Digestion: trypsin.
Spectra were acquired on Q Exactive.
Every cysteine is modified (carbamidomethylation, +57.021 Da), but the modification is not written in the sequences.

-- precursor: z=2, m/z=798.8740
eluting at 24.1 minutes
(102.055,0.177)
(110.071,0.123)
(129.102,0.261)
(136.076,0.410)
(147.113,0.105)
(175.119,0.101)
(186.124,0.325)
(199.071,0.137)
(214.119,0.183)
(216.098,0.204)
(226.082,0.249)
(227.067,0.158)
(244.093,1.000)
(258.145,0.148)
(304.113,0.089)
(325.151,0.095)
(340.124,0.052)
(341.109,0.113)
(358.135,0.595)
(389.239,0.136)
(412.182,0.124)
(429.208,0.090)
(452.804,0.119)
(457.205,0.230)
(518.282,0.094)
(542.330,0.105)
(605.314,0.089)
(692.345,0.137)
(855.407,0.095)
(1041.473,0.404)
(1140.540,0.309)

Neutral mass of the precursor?
1595.733 Da [(m/z − 1.00728) × 2].

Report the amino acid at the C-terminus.
K, that is, lysine.

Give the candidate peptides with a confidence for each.
NENVVGEYSSELEK
Certainty: very strong, 99%
Competing matches: none close

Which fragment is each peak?
102.055  Imm-E
129.102  y1-H2O
136.076  Imm-Y
147.113  y1
186.124  internal NV-CO
214.119  internal NV
216.098  a2
226.082  b2-H2O
227.067  b2-NH3
244.093  b2
258.145  y2-H2O
304.113  internal SSE
340.124  b3-H2O
341.109  b3-NH3
358.135  b3
389.239  y3
429.208  a4
457.205  b4
518.282  y4
605.314  y5
692.345  y6
855.407  y7
1041.473  y9
1140.540  y10

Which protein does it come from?
Fibrinogen beta chain (FGB, F6PH38), residues 169 to 182.